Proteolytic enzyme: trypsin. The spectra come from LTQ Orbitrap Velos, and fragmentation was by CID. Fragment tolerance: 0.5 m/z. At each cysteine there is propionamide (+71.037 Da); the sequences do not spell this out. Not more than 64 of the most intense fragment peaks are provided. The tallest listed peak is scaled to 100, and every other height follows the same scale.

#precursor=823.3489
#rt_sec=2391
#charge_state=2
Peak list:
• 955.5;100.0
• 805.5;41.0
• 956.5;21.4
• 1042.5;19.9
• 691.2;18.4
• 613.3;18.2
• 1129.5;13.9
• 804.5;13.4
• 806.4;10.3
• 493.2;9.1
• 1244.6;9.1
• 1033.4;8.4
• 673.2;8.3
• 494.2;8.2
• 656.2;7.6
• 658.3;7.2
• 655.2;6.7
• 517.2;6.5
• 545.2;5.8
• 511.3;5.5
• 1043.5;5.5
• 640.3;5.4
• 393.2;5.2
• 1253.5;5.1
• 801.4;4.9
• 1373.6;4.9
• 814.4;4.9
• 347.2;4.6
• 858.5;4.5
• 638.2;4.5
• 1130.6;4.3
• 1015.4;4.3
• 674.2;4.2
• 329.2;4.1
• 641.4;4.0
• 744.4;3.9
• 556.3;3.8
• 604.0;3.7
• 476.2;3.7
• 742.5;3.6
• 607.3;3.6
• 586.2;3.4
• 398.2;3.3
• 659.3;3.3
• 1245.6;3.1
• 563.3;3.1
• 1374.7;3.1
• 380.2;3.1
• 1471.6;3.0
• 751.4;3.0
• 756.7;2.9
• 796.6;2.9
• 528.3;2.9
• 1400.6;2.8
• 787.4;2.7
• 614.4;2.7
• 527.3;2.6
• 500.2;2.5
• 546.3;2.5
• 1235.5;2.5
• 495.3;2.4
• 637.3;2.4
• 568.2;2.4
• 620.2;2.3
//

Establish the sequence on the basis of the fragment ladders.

Precursor at m/z 823.3489 and 2+, hence neutral mass 1644.683 Da.

The y series is read from the C-terminus and starts from water plus a proton (19.018):
y? 393.2: +374.2 = a gap, not read here
y? 556.3: +163.1 = Y
y? 613.3: +57.0 = G
y? 744.4: +131.1 = M
y? 801.4: +57.0 = G
y? 858.5: +57.1 = G
y? 955.5: +97.0 = P
y? 1042.5: +87.0 = S
y? 1129.5: +87.0 = S
y? 1244.6: +115.1 = D
y? 1373.6: +129.0 = E
Remaining mass between the last y ion and MH+: 272.1 = a gap, not read here

The b series is read from the N-terminus and starts from a proton (1.007):
b? 517.2: +516.2 = a gap, not read here
b? 691.2: +174.0 = perhaps C(+71.04), or S + S
b? 1033.4: +342.2 = a gap consistent with R + W
b? 1253.5: +220.1 = a gap consistent with G + Y
b? 1400.6: +147.1 = F
b? 1471.6: +71.0 = A
From the last b ion to the whole peptide (MH+ - H2O): 156.1 = R

That gives [272.1]EDSSPGGMGYFAR; these steps do not settle the rest.

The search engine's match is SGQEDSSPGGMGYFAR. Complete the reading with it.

272.1 Da is SGQ, whose residues add up to 272.112.
The whole peptide comes to 1644.684 Da, against 1644.683 measured.

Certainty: confident
Marked peaks:
ion	m/z
y3	393.2
b5-17	500.2
b5	517.2
y4	556.3
b6-18	586.2
y5	613.3
y5 13C	614.4
b7-18	673.2
b7	691.2
y6	744.4
y14^2+	751.4
y7	801.4
precursor-18^2+	814.4
y8	858.5
y9	955.5
y9 13C	956.5
b11-18	1015.4
b11	1033.4
y10	1042.5
y10 13C	1043.5
y11	1129.5
y11 13C	1130.6
b13-18	1235.5
y12	1244.6
y12 13C	1245.6
b13	1253.5
y13	1373.6
y13 13C	1374.7
b14	1400.6
b15	1471.6